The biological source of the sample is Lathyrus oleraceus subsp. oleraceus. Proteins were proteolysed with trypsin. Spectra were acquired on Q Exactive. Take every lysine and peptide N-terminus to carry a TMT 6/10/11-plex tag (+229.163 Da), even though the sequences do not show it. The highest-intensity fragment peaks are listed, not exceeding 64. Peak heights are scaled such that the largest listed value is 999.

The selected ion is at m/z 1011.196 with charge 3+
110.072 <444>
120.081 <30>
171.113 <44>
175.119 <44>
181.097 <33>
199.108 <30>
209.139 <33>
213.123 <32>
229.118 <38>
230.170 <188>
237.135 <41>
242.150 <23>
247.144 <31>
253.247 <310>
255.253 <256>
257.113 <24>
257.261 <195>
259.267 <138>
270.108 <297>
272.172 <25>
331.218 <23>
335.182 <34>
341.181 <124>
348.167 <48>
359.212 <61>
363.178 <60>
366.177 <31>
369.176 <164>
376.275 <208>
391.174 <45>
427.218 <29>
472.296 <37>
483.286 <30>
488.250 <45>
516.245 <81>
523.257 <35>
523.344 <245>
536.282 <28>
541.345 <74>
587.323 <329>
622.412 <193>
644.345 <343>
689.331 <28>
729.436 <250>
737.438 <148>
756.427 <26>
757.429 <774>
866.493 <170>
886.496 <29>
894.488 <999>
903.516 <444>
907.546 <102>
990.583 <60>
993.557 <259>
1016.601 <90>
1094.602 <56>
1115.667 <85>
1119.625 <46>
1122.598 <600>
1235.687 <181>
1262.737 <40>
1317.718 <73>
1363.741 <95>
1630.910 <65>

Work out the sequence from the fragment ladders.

Precursor m/z 1011.196, charge 3+, neutral mass 3030.566 Da.

In the y series, reading runs from the C-terminus and begins at water plus a proton (19.018):
y1 376.275: +357.257 = K(+229.16)
y2 523.344: +147.069 = F
y3 622.412: +99.068 = V
y4 737.438: +115.026 = D
y6 907.546: +170.108 = a mass that would fit A + V, or G + L/I
Subtract the last y ion from the whole peptide (MH+): 2124.03 = unidentified residues

Series: b; read from: N-terminus; start: a proton (1.007):
b1 359.212: +358.205 = E with the terminal +229.16
b2 472.296: +113.084 = L/I
b3 587.323: +115.027 = D
b4 644.345: +57.022 = G
b5 757.429: +113.084 = L/I
b6 894.488: +137.059 = H
b7 993.557: +99.069 = V
b8 1122.598: +129.041 = E
b9 1235.687: +113.089 = L/I
b10 1363.741: +128.054 = Q

The complement of y 907.546 lies 761.29 from b 1363.741: unidentified residues

Putting the steps together: ELDGLHVELQ[gap 761.29][gap 170.108]DVFK. This is not a full sequence. L stands for leucine or isoleucine, which have the same mass.

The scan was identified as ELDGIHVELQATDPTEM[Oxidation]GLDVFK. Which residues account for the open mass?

- ATDPTEM[Oxidation]: calculated 761.290, observed 761.29
- GL: calculated 170.106, observed 170.108
Calculated mass 3030.563 Da; observed 3030.566 Da.

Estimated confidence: almost certain
Interpreted peaks: b6 at 894.488, b5 at 757.429, b8 at 1122.598, immonium H at 110.072, b4 at 644.345, b3 at 587.323, b7 at 993.557, a5 at 729.436, y2 at 523.344, y1 at 376.275, y3 at 622.412, tag ion at 230.170, b9 at 1235.687, a6 at 866.493, y4 at 737.438, y6 at 907.546, b10 at 1363.741, y10-CH4SO at 1317.718, b1 at 359.212, y7-CH4SO at 990.583, a8 at 1094.602, internal HVE-H2O at 348.167, y8-CH4SO at 1119.625, internal GI at 171.113, internal HV at 237.135, internal LD at 229.118, b2 at 472.296, internal PT-H2O at 181.097, internal HV-CO at 209.139, internal VF at 247.144, internal HVE at 366.177, immonium F at 120.081, internal PT at 199.108, a1 at 331.218, internal LQ at 242.150